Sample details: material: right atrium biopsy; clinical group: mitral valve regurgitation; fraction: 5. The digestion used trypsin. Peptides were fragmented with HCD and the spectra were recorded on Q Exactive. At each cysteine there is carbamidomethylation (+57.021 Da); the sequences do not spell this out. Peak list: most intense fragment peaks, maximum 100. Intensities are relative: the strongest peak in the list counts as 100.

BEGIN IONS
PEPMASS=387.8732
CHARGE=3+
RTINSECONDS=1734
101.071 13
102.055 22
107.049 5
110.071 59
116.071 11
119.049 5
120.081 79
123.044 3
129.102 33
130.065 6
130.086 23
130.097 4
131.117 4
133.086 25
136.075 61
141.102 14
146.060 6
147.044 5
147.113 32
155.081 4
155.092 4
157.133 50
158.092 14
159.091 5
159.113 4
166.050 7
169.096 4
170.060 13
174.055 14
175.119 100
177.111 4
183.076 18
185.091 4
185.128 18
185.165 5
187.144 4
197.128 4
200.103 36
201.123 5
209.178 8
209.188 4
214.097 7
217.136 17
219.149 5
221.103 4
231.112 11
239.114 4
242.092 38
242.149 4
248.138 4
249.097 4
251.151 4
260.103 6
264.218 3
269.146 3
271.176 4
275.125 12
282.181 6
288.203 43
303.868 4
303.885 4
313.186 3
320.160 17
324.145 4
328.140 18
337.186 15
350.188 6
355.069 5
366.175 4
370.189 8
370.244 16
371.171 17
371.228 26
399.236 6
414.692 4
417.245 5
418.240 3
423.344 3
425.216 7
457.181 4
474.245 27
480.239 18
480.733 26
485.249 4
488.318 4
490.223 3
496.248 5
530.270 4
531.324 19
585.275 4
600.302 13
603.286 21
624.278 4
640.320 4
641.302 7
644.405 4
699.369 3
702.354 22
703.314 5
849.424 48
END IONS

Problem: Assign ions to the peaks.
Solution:
ion	m/z
y1	147.113
y2	337.186
y2²⁺	169.096
y3	474.245
y4	603.286
y5	702.354
y6	849.424
y6²⁺	425.216
b2	185.128
b3	313.186
y1-H2O	129.102
y1-NH3	130.086
y2-NH3	320.160
y4-H2O	585.275
y7-H2O²⁺	480.239
y7-NH3²⁺	480.733
a2	157.133
int(VEH)	366.175
int(EHW[+3.9949])	457.181
Q immonium	101.071
E immonium	102.055
H immonium	110.071
F immonium	120.081
W immonium	159.091

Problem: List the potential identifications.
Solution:
1. LAQFVEHW[+3.9949]K	very likely

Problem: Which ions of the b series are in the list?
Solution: b2 and b3.

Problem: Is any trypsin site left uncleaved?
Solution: No site was missed.

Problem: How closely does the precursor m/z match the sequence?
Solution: Using the theoretical m/z of 387.8732, one obtains an error of -0.1 ppm.

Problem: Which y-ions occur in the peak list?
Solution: y1, y2, y3, y4, y5 and y6.